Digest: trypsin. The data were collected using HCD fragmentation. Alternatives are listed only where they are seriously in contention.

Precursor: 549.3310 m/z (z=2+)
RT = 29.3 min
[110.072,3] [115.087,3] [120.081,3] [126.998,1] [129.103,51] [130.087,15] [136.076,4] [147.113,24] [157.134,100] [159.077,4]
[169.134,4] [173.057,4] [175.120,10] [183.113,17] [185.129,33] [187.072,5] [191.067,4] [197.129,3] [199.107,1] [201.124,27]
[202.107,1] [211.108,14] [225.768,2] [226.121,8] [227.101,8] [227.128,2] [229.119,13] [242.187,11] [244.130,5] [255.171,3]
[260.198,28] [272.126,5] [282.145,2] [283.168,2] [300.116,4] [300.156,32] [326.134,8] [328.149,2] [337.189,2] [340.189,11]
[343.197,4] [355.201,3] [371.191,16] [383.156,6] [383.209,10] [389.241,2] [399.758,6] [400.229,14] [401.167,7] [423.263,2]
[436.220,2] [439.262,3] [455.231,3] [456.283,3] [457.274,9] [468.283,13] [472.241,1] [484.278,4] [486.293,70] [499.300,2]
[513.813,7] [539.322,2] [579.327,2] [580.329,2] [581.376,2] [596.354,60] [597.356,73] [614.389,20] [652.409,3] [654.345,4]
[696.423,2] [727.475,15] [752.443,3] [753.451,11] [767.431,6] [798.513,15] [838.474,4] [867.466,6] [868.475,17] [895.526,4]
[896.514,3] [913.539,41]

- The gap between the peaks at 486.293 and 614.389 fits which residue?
  Spacing 128.096 -> lysine (K), residue mass 128.095.

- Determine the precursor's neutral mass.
  First m/z − 1.00728, then × 2: 1096.647 Da.

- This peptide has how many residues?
  Residue count: 10.

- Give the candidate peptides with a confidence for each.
  #1 ALDALKPELK	99%

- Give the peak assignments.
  [(147.113, "y1"), (260.198, "y2"), (389.241, "y3"), (486.293, "y4"), (614.389, "y5"), (727.475, "y6"), (798.513, "y7"), (399.758, "y7^2"), (913.539, "y8"), (457.274, "y8^2"), (513.813, "y9^2"), (185.129, "b2"), (300.156, "b3"), (371.191, "b4"), (484.278, "b5"), (838.474, "b8"), (129.103, "y1-18"), (130.087, "y1-17"), (242.187, "y2-18"), (468.283, "y4-18"), (895.526, "y8-18"), (896.514, "y8-17"), (282.145, "b3-18"), (157.134, "a2"), (343.197, "a4"), (456.283, "a5"), (159.077, "int(DA-28)"), (187.072, "int(DA)"), (199.107, "int(PE-28)"), (201.124, "int(LD-28)"), (227.101, "int(PE)"), (229.119, "int(LD)"), (337.189, "int(KPE-18)"), (340.189, "int(PEL)"), (355.201, "int(KPE)")]

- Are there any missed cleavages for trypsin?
  None were missed.